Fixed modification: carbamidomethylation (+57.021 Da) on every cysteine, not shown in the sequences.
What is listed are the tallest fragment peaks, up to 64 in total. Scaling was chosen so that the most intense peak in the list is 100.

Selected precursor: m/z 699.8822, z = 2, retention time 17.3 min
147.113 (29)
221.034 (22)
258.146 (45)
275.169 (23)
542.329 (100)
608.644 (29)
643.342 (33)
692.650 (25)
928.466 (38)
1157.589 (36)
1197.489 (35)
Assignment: IKTQGDVDPAVQK - 99%
Elemental formula: C60H103N17O21 | Precursor mass error: -1.1 ppm | Bonds covered: 6 of 12 | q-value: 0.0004 | Order taken from the database: I1-K2, T3-Q4, G5-D6, V7-D8, P9-V11
Matched peaks: 147.11 y(1), 275.17 y(2), 542.33 y(5), 928.47 y(9), 1157.59 y(11), 643.34 b(6), 258.15 y(2)-17

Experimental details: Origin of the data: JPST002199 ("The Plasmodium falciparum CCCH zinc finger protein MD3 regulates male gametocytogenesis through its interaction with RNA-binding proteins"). The peptides result from digestion with trypsin. Peptides were fragmented with HCD.